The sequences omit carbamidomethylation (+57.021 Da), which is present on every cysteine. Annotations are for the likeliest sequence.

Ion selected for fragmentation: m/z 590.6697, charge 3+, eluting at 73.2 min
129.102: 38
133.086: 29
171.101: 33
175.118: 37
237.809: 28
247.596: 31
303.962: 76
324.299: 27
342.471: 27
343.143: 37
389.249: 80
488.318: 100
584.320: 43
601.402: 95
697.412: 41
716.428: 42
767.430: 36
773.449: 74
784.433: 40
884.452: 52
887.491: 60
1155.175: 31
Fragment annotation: y1+ +R at 175.118, y3+ +TI at 389.249, y4+ +V at 488.318, y5+ +L at 601.402, y6+ +D at 716.428, y7+ +G at 773.449, y8+ +N at 887.491, b5+ at 584.320, b7+ +IS at 784.433, PNM internal at 343.143
First choice: KPNMIISVNGDLVTIR, probability 0.99
Mods: none
Molecular formula: C77H136N22O23S
Calculated monoisotopic mass: 1768.9869 Da
Mass error: +0.2 ppm
Measured neutral mass: 1768.987 Da
Specificity: one end was not made by the enzyme
Residues the ladder does not order: K1-I5, I6-S7, T14-I15

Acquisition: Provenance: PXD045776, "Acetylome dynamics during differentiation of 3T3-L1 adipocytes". Source organism: Mus musculus. Recorded for this sample: strain: 3T3-L1; material: differentiating adipocyte cells; extract: acetyl-lysine peptide immunoaffinity enrichment. Enzymatic digestion was performed using trypsin. Mass spectrometer used: Q Exactive HF.